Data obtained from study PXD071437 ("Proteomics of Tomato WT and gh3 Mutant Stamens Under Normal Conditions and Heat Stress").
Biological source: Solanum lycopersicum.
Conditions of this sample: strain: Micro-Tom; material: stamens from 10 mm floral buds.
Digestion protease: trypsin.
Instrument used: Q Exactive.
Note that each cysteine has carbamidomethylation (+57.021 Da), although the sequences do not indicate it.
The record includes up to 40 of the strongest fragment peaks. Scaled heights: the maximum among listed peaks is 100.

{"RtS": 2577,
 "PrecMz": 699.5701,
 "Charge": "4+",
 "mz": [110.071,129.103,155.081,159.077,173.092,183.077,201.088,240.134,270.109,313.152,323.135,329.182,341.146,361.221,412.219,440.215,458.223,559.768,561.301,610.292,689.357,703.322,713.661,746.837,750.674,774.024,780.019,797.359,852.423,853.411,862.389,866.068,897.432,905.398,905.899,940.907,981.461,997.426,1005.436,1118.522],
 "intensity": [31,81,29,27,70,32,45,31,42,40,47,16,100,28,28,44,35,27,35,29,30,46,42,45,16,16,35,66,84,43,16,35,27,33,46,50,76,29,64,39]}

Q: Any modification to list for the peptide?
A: None to report.

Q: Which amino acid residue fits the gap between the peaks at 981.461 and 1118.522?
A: A difference of 137.061 is observed; it matches histidine (H), residue mass 137.059.

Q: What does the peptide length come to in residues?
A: 26 amino acid residues.

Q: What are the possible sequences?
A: EASAVAEKEASETSGETHEYQAEVSR
Match confidence: 0.99
Next best: nothing close

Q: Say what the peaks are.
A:
  361.221 y3 +VSR
  561.301 y5 +AE
  689.357 y6 +Q
  852.423 y7 +Y
  981.461 y8 +E
  1118.522 y9 +H
  559.768 y9++
  610.292 y10++ +T
  703.322 y12++ +GE
  746.837 y13++ +S
  797.359 y14++ +T
  905.398 y16++ +SE
  940.907 y17++ +A
  1005.436 y18++ +E
  780.019 y21+++ +AEK
  201.088 b2 +EA
  458.223 b5 +SAV
  183.077 b2-H2O
  270.109 b3-H2O
  341.146 b4-H2O
  440.215 b5-H2O
  897.432 b9-H2O
  173.092 a2
  159.077 int. AS
  329.182 int. AEK
  110.071 H immonium
  905.899 y16++ 13C

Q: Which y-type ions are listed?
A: y3, y5, y6, y7, y8, y9, y10, y12, y13, y14, y16, y17, y18 and y21.

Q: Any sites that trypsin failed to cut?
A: Uncut after K8; total 1.

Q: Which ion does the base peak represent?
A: At m/z 341.146 the ion is b4-H2O, which denotes the first 4 residues (EASA), charge 1+ after loss of water.